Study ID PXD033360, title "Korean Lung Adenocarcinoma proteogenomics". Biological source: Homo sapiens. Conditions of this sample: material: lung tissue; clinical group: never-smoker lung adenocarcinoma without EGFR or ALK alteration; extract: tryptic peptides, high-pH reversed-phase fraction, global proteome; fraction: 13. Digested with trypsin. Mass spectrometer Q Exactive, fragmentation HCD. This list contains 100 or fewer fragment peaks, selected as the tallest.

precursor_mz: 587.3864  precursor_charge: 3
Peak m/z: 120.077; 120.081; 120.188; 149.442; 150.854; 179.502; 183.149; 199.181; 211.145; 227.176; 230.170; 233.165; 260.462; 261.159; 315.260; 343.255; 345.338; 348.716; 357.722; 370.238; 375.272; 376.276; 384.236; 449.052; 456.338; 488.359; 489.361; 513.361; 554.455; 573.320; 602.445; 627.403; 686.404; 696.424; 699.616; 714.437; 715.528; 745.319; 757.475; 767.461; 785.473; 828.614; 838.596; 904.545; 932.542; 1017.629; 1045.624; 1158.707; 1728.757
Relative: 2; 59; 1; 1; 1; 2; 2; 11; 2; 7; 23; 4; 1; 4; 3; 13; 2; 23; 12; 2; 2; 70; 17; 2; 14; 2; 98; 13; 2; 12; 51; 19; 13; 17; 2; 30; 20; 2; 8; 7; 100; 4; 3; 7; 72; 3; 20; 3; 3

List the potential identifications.
[TMT6plex]-IIGNSAFLLILK[TMT6plex] 99%

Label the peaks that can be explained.
y(1) at 376.276, y(2) at 489.361, y(3) at 602.445, y(4) at 715.528, y(5) at 828.614, b(1) at 343.255, b(2) at 456.338, b(3) at 513.361, b(4) at 627.403, b(5) at 714.437, b(6) at 785.473, b(7) at 932.542, b(8) at 1045.624, b(9) at 1158.707, b(5)-H2O at 696.424, b(6)-H2O at 767.461, a(1) at 315.260, a(6) at 757.475, a(7) at 904.545, a(8) at 1017.629, int LL-CO at 199.181, int LL at 227.176, int FL-CO at 233.165, int FL at 261.159, imm F at 120.081, cleaved tag at 230.170

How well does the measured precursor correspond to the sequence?
By calculation the m/z is 587.3865, which means an error of -0.2 ppm.

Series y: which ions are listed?
y1, y2, y3, y4 and y5.

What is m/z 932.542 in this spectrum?
Ion: b(7). m/z: 932.542. Corresponds to the first 7 residues (IIGNSAF), charge 1+.

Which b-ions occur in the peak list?
b1, b2, b3, b4, b5, b6, b7, b8 and b9.